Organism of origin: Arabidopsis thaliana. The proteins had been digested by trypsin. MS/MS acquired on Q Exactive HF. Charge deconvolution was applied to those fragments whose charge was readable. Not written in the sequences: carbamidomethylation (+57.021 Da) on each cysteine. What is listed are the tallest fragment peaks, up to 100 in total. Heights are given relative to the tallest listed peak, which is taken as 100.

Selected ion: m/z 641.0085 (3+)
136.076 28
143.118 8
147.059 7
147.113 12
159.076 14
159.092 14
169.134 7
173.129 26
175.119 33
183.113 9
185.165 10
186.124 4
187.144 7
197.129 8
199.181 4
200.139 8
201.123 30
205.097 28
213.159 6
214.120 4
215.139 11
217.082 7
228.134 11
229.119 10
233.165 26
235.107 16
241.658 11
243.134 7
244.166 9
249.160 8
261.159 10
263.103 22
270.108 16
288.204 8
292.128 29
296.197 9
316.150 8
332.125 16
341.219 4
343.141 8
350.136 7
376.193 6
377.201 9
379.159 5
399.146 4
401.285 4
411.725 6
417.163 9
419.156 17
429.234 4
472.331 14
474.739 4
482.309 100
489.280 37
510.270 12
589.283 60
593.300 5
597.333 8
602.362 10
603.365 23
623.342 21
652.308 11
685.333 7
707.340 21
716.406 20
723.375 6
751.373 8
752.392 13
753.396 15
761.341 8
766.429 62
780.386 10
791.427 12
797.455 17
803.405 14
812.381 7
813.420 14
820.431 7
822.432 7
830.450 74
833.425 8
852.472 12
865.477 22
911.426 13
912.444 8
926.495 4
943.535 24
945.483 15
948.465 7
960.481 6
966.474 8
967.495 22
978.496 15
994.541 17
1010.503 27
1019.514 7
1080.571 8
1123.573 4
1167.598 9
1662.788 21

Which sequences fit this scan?
TGPPGGANVNLLNNLSQVR, 99%

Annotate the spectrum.
- 159.076: b2
- 175.119: y1
- 228.134: a3
- 489.280: y4
- 602.362: y5
- 652.308: b8
- 716.406: y6
- 723.375: a9
- 751.373: b9
- 813.420: y7-17
- 830.450: y7
- 943.535: y8
- 978.496: b11

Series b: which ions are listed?
b2, b8, b9 and b11.

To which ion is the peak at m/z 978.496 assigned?
That's b11 at m/z 978.496, in other words the first 11 residues (TGPPGGANVNL), charge 1+.